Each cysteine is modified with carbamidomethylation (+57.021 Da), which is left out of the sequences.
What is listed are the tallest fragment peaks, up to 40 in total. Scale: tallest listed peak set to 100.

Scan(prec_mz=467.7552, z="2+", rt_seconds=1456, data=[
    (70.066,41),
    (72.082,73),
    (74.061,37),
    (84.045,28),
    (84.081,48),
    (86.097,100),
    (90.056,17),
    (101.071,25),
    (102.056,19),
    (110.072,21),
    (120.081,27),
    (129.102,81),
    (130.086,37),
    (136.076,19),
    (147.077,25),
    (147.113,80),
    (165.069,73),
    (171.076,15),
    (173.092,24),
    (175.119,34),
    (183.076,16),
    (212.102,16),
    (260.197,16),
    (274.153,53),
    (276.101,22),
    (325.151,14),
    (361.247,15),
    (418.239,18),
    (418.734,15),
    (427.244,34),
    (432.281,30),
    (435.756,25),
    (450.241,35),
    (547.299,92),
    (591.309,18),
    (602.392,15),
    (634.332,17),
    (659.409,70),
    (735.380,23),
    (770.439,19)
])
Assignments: y1 +K at 147.113; y2 +L at 260.197; y3 +T at 361.247; y4 +A at 432.281; y6 +AV at 602.392; y7 +G at 659.409; b2 +M[+15.9949]Q at 276.101; y1-H2O at 129.102; y1-NH3 at 130.086; y8-NH3 at 770.439; b2-CH4SO at 212.102; prec-CH4SO^2 at 435.756; imm(V) at 72.082; imm(T) at 74.061; imm(Q-NH3) at 84.045; imm(K-NH3) at 84.081; imm(L/I) at 86.097; imm(Q) at 101.071
Shortlist:
1. M[+15.9949]QGAVATLK	99%
Elemental formula: C39H71N11O13S | Theoretical neutral mass: 933.4954 Da | Explained intensity: 53% | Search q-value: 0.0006 | Neutral mass: 933.496 Da | Order not shown by the fragments: M1-Q2, A4-V5

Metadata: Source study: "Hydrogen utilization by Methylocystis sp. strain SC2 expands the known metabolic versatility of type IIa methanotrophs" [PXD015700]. The biological material was derived from Methylocystis hydrogenophila. Sample details: strain: SC2; material: cells. Enzymatic digestion was performed using trypsin. The instrument used was Q Exactive.